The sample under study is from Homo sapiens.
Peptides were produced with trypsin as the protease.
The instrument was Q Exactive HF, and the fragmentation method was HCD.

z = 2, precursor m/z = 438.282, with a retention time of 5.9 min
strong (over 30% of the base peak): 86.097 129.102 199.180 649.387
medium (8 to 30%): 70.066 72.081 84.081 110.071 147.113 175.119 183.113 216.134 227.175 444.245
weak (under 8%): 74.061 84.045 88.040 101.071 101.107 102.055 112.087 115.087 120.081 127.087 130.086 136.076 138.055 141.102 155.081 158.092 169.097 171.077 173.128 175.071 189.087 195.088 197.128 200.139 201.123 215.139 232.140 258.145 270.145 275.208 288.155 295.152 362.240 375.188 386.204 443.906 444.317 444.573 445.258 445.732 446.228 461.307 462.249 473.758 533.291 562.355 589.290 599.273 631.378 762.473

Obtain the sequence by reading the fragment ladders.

The precursor ion at m/z 438.282 carries charge 2+, so its neutral mass is 874.549 Da.

y ions in order from the C-terminus, measured from water plus a proton (19.018):
y1 147.113: +128.095 = K
y2 275.208: +128.095 = K
y3 362.240: +87.032 = S
y4 461.307: +99.067 = V
y5 562.355: +101.048 = T
y6 649.387: +87.032 = S
y7 762.473: +113.086 = L/I
From the final y ion to the whole peptide (MH+): 113.08 = L/I

The matched sequence, LISTVSKK, has a theoretical mass of 874.549 Da. The steps do not tell L from I, so the letters chosen there are not shown by the ladders.

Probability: 99%
Assigned peaks: 147.113 -> y1+, 275.208 -> y2+, 362.240 -> y3+, 461.307 -> y4+, 562.355 -> y5+, 649.387 -> y6+, 762.473 -> y7+, 227.175 -> b2+, 129.102 -> y1-H2O+, 130.086 -> y1-NH3+, 631.378 -> y6-H2O+, 199.180 -> a2+, 171.077 -> internal ST-H2O, 173.128 -> internal IS-CO, 183.113 -> internal IS-H2O, 189.087 -> internal ST, 201.123 -> internal IS, 216.134 -> internal SK, 270.145 -> internal STV-H2O, 288.155 -> internal STV, 375.188 -> internal STVS, 72.081 -> Imm-V, 74.061 -> Imm-T, 84.081 -> Imm-K-NH3, 86.097 -> Imm-L/I, 101.107 -> Imm-K